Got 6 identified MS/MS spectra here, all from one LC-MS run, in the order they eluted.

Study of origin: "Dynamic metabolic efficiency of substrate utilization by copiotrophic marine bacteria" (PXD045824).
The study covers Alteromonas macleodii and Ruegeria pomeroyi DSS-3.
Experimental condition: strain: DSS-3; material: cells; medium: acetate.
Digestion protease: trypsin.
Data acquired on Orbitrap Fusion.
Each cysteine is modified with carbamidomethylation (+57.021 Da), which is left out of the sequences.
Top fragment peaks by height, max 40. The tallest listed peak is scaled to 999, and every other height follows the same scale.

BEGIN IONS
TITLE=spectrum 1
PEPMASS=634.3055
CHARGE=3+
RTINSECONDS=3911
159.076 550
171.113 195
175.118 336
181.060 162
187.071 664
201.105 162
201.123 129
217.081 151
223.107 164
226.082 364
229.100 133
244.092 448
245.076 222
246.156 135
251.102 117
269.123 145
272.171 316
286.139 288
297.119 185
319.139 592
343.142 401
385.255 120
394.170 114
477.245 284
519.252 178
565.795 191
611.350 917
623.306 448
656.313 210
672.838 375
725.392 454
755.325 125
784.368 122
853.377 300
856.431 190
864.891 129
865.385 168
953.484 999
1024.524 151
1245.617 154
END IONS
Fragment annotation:
m/z 175.118: y1
m/z 519.252: y4
m/z 656.313: y5
m/z 784.368: y6
m/z 864.891: y15++
m/z 171.113: b2
First choice: AVGNDGHFFGIQHTQDR at M+2
Estimated confidence: 85%
Other candidates: other (confidence 15%)

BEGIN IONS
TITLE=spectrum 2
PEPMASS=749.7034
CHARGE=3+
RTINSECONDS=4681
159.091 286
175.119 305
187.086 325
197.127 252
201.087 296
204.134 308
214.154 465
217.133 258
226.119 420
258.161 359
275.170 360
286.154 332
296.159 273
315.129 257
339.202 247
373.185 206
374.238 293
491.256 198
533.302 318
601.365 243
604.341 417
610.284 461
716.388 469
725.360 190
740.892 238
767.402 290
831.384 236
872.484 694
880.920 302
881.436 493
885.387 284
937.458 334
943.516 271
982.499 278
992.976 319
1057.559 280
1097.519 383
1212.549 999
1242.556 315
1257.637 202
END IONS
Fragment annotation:
m/z 175.119: y1
m/z 491.256: y4
m/z 725.360: y6
m/z 885.387: y7
m/z 1242.556: y10
m/z 831.384: y14++
m/z 880.920: y15++
m/z 937.458: y16++
m/z 373.185: b3
m/z 992.976: y17-NH3++
m/z 217.133: a2
m/z 339.202: PQI internal
First choice: FPQIVGPHKEDICYATTNR at M+1
Estimated confidence: 90%

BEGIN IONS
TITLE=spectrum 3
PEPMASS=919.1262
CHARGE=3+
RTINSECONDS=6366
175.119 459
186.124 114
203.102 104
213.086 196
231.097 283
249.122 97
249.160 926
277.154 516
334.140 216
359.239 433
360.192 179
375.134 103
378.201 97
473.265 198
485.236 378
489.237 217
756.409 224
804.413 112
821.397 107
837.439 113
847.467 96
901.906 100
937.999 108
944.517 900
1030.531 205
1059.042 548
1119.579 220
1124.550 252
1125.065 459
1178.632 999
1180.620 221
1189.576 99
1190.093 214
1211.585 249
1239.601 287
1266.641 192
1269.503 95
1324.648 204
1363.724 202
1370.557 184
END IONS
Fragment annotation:
m/z 175.119: y1
m/z 359.239: y3
m/z 847.467: y7
m/z 944.517: y8
m/z 1178.632: y10
m/z 837.439: y14++
m/z 1030.531: y18++
m/z 1059.042: y19++
m/z 1124.550: y20++
m/z 1239.601: y22++
m/z 277.154: b2
m/z 378.201: b3
m/z 360.192: b3-H2O
m/z 489.237: b4-H2O
m/z 249.160: a2
m/z 186.124: GK internal
m/z 203.102: TE-CO internal
m/z 213.086: TE-H2O internal
m/z 231.097: TE internal
m/z 375.134: EMGG internal
First choice: LYTEMGGESLYFGKPHPPIYDLAR at M+1
Estimated confidence: 99%

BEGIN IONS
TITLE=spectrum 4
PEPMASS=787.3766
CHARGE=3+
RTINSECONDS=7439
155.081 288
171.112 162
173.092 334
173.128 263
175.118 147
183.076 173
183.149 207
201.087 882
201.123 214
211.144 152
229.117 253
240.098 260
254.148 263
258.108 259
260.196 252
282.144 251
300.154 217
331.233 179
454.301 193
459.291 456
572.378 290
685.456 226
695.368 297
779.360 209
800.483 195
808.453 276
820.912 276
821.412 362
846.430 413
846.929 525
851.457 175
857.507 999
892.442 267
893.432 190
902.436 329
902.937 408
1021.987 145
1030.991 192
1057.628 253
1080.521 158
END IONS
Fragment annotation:
m/z 260.196: y2
m/z 331.233: y3
m/z 459.291: y5
m/z 572.378: y6
m/z 685.456: y7
m/z 800.483: y8
m/z 857.507: y9
m/z 1057.628: y11
m/z 820.912: y18++
m/z 902.436: y19++
m/z 1030.991: y21++
m/z 1080.521: y22++
m/z 201.087: b2
m/z 300.154: b3
m/z 893.432: y19-H2O++
m/z 1021.987: y21-H2O++
m/z 183.076: b2-H2O
m/z 282.144: b3-H2O
m/z 173.092: a2
m/z 171.112: AV internal
m/z 173.128: SL-CO internal
m/z 201.123: SL internal
m/z 229.117: VE internal
m/z 240.098: EQ-H2O internal
m/z 258.108: EQ internal
m/z 821.412: y18++ 13C
m/z 902.937: y19++ 13C
First choice: EAVEQYGSSDSGASLGDILGAALK plus a sodium ion in place of a proton (+21.982 Da), site not determined
Estimated confidence: 90%

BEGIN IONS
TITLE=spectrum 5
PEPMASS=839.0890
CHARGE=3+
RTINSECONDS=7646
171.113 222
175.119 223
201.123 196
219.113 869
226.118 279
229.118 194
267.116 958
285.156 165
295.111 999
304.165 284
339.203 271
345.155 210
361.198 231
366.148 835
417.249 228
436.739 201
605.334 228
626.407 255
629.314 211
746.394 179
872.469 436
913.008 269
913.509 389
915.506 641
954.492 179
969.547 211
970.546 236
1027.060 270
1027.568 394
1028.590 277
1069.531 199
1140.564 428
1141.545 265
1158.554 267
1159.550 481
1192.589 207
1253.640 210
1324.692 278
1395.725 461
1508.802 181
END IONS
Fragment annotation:
m/z 417.249: y5
m/z 746.394: y8
m/z 954.492: y10
m/z 1069.531: y11
m/z 1140.564: y12
m/z 1253.640: y13
m/z 1324.692: y14
m/z 1395.725: y15
m/z 1508.802: y16
m/z 295.111: b2
m/z 366.148: b3
m/z 201.123: y2-NH3
m/z 267.116: a2
First choice: YMAVEGAN[+0.9840]GLIAAIADAHSLEAAGAK
Estimated confidence: 85%
Other candidates: YMAVEGANGLIAAIADAHSLEAAGAK at M+1 (confidence 5%)

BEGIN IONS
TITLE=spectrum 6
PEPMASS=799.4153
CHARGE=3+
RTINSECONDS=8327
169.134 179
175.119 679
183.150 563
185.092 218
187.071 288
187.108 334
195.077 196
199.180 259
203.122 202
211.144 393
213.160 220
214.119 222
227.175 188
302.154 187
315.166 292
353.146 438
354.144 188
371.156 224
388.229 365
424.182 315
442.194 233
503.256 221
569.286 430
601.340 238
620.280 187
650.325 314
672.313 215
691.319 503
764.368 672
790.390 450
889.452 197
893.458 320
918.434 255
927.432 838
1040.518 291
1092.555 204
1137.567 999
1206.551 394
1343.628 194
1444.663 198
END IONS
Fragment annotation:
m/z 175.119: y1
m/z 388.229: y3
m/z 503.256: y4
m/z 650.325: y5
m/z 764.368: y6
m/z 927.432: y7
m/z 1040.518: y8
m/z 1137.567: y9
m/z 569.286: y9++
m/z 227.175: b2
m/z 199.180: a2
m/z 302.154: LMG internal
m/z 315.166: LSN internal
First choice: LLSNIVLMGMGEPLYNFDNVR at M+1
Estimated confidence: 85%
Other candidates: other (confidence 15%)